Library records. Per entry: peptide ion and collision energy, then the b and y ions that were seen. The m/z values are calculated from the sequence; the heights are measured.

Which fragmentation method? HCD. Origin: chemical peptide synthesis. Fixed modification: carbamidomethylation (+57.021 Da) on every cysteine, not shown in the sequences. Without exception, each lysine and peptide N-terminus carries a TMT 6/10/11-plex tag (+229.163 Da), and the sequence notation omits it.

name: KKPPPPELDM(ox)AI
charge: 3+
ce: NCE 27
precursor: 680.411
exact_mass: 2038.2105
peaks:
132.102|1111 y1; 203.139|3703 y2
350.174|1482 y3; 465.201|741 y4
472.847|5556 b2++; 521.373|741 b3++
578.285|370 y5; 731.473|6297 b7++
788.016|5556 b8++; 845.529|10000 b9++
919.047|4444 b10++; 954.565|1851 b11++
1095.539|370 y10

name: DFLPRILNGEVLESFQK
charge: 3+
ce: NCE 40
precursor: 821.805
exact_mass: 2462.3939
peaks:
345.197|6401 b1; 376.276|7900 y1
429.755|2400 b5++; 492.266|5698 b2
504.334|4800 y2; 599.861|600 b8++
605.350|10000 b3; 628.372|800 b9++
651.403|3201 y3; 692.893|9199 b10++
702.402|300 b4; 738.435|5601 y4
742.427|3601 b11++; 798.969|2500 b12++
858.503|300 b5; 863.490|3301 b13++
867.477|2800 y5; 907.006|1000 b14++
930.033|700 y14++; 980.561|2200 y6
986.575|400 y15++; 1060.109|1000 y16++
1079.630|1000 y7; 1198.715|400 b8
1379.737|400 y10; 1384.779|1000 b10

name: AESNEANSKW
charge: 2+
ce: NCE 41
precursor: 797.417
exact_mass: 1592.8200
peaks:
301.207|9102 b1; 430.250|10000 b2
517.282|3701 b3; 562.355|3301 y2
631.325|5000 b4; 649.387|3601 y3
695.372|600 b9++; 760.367|7500 b5
763.430|2300 y4; 831.405|3701 b6
834.467|2200 y5; 945.448|3401 b7
963.510|600 y6; 1032.479|1700 b8
1077.553|500 y7; 1164.585|800 y8
1293.627|400 y9

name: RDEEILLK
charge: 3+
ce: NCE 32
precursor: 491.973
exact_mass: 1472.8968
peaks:
245.184|300 y2++; 251.153|3401 b2++
301.726|200 y3++; 315.674|3501 b3++
376.276|7998 y1; 380.195|9502 b4++
386.271|200 b1; 436.737|4500 b5++
489.360|10000 y2; 493.279|5601 b6++
501.298|400 b2; 549.821|1899 b7++
602.444|5200 y3; 715.528|1700 y4
759.383|2000 b4; 844.570|700 y5
872.468|1500 b5; 973.613|1100 y6
985.552|1300 b6; 1098.636|400 b7

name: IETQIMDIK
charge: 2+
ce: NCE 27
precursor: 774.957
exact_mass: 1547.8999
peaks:
343.254|2600 b1; 376.276|3101 y1
472.297|2600 b2; 489.360|10000 y2
573.345|900 b3; 604.387|900 y3
701.403|1400 b4; 735.427|2000 y4
814.487|1500 b5; 848.511|800 y5
945.528|600 b6; 976.570|500 y6
1060.555|4399 b7; 1077.618|1200 y7
1173.639|800 b8; 1206.660|1000 y8

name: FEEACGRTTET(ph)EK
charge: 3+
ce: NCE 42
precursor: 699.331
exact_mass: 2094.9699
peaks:
376.276|10000 y1; 377.239|3301 b1
505.318|5498 y2; 506.281|4199 b2
540.261|1300 b7++; 635.324|7202 b3
705.830|900 b10++; 706.361|5698 b4
866.392|1899 b5